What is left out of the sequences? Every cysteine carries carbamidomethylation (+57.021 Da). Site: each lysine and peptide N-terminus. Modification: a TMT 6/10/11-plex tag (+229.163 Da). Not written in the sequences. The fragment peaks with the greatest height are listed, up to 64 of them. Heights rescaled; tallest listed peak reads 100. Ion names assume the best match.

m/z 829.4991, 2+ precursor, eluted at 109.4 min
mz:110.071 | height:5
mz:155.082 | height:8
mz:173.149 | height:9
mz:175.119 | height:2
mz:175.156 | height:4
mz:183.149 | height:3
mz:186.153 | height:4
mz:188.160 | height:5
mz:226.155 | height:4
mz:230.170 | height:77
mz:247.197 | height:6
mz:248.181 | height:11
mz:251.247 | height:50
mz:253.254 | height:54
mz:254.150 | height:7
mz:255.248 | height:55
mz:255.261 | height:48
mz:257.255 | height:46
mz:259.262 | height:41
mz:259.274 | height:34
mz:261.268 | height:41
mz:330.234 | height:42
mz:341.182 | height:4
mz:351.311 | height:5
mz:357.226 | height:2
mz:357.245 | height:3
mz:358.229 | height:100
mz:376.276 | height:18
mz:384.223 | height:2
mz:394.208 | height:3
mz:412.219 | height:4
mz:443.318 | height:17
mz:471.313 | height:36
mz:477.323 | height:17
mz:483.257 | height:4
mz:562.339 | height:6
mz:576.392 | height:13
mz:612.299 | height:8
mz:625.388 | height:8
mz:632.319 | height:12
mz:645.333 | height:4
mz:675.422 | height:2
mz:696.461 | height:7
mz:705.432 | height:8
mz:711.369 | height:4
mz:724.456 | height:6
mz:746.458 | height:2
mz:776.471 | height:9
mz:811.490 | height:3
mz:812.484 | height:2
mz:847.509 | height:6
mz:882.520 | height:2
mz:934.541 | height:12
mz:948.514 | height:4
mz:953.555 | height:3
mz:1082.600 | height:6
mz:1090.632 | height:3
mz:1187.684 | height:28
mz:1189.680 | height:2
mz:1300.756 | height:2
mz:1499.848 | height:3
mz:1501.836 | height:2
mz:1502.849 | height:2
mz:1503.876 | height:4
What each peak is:
m/z 376.276: y1 +K
m/z 477.323: y2 +T
m/z 576.392: y3 +V
m/z 705.432: y4 +E
m/z 776.471: y5 +A
m/z 847.509: y6 +A
m/z 934.541: y7 +S
m/z 1090.632: y9 +GV
m/z 1187.684: y10 +P
m/z 1300.756: y11 +L
m/z 358.229: b1 +Q
m/z 471.313: b2 +L
m/z 625.388: b4 +PG
m/z 724.456: b5 +V
m/z 811.490: b6 +S
m/z 882.520: b7 +A
m/z 953.555: b8 +A
m/z 1082.600: b9 +E
m/z 330.234: a1
m/z 443.318: a2
m/z 696.461: a5
m/z 254.150: int. PGV
m/z 341.182: int. PGVS
m/z 412.219: int. PGVSA
m/z 483.257: int. PGVSAA
m/z 230.170: intact tag
Peptide call: QLPGVSAAEVTK [firm, 99%]
Monoisotopic mass: 1656.9816 Da; Matched intensity: 47%; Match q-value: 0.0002; Organism: Mytilus galloprovincialis; Order not fixed by the main ion series: none

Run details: Sample source (organism): Mytilus galloprovincialis. Conditions of this sample: material: oocytes; multiplexed conditions: seawater control, DMSO 1.5 M, ethylene glycol 1.5 M, each cryoprotectant with flash freezing or monitored slow freezing; fraction: 5. Proteolysis: trypsin. Data were collected on LTQ Orbitrap Elite.